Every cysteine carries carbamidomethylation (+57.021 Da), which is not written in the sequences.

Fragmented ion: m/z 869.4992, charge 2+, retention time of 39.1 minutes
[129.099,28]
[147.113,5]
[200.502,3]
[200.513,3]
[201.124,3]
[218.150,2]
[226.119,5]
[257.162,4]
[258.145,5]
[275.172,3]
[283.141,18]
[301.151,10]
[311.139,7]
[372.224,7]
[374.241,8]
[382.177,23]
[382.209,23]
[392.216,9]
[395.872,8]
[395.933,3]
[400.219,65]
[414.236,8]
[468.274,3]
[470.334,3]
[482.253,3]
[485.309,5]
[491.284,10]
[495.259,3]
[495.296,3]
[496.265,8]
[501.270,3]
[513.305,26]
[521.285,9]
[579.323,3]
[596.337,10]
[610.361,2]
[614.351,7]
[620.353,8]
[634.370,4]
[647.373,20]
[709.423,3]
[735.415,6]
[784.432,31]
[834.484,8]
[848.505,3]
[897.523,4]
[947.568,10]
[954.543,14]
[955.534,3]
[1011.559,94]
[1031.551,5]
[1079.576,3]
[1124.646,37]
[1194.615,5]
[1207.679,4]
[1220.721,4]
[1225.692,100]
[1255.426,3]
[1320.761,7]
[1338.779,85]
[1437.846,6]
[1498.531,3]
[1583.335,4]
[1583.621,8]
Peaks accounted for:
ion	m/z
y1	147.11
y2	218.15
y4	392.22
y5	491.28
y7	647.37
y8	784.43
y9	897.52
y11	1011.56
y12	1124.65
y13	1225.69
y14	1338.78
y15	1437.85
b3	301.15
b4	400.22
b5	513.31
b6	614.35
y2-NH3	201.12
y13-H2O	1207.68
y14-H2O	1320.76
b3-H2O	283.14
b4-H2O	382.21
b5-H2O	495.30
b6-H2O	596.34
b7-H2O	709.42
a4	372.22
a5	485.31
Ranking:
* GDKVITIGGIHGVVSSAK [99%]
Modified residues: none
Molecular formula: C76H132N22O24
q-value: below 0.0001
Order not fixed by the main ion series: G1-K3, G12-V13

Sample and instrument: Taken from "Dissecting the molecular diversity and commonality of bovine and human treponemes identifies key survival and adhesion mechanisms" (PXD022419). Conditions of this sample: organism: Treponema phagedenis; material: cell pellet. Proteins were subjected to digestion with trypsin. The instrument used was Q Exactive.